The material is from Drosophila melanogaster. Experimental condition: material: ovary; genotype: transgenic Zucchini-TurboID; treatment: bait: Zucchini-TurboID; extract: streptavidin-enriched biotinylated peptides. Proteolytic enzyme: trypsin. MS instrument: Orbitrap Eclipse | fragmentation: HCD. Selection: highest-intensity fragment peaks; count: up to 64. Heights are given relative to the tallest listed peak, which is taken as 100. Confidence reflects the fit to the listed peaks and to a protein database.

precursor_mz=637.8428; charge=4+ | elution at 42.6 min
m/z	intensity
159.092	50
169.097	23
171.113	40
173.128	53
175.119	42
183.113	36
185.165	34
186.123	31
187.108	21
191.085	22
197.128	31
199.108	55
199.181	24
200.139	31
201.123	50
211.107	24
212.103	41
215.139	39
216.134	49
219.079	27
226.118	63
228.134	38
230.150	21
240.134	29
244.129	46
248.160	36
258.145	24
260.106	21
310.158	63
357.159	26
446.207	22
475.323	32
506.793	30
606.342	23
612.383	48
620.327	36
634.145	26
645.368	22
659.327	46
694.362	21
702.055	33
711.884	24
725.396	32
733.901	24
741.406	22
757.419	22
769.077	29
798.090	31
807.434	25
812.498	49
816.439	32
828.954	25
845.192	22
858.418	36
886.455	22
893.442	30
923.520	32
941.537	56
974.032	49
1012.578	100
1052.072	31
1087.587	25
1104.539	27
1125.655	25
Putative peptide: [+57.0215]-VSMAGVTSKNVEYLAESIHKVTK - moderate
Ion assignments: 248.160 y2, 475.323 y4, 612.383 y5, 812.498 y7, 941.537 y8, 1012.578 y9, 506.793 y9^2+, 1125.655 y10, 974.032 y17^2+, 1052.072 y19^2+, 1087.587 y20^2+, 725.396 y20^3+, 769.077 y21^3+, 798.090 y22^3+, 244.129 b2, 446.207 b4, 230.150 y2-H2O, 807.434 y14-NH3^2+, 226.118 b2-H2O, 357.159 b3-H2O, 216.134 a2, 228.134 internal-AGV, 240.134 internal-GVT-H2O, 258.145 internal-GVT, 260.106 internal-MAG